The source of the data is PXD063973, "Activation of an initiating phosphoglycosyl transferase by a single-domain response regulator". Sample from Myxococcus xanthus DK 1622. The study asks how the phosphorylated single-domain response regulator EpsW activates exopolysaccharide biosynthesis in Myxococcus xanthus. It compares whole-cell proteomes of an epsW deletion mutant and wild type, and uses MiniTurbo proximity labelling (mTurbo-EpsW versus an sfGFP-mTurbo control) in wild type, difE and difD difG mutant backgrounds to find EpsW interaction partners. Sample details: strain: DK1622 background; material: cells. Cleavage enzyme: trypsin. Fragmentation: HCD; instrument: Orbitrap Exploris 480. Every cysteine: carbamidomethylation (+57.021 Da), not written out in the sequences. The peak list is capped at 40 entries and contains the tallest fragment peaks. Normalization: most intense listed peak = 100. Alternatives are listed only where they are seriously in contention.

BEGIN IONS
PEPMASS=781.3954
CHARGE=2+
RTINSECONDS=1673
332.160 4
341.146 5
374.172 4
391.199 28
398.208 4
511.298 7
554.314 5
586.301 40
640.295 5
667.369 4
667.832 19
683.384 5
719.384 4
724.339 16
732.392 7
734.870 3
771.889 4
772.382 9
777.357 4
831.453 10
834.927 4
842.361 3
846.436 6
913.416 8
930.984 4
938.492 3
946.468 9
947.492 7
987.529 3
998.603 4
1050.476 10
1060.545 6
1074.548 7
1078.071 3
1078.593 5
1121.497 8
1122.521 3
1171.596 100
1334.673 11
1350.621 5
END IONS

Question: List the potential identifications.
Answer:
- NLYPQDVESIVER 99%

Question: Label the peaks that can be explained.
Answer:
341.146: internal-PQD
374.172: b3-NH3
391.199: b3
586.301: y10++
667.832: y11++
732.392: y6
772.382: parent-H2O++
831.453: y7
946.468: y8
1074.548: y9
1171.596: y10
1334.673: y11

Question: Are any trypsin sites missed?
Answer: No missed cleavages.

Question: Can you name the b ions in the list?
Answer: b3.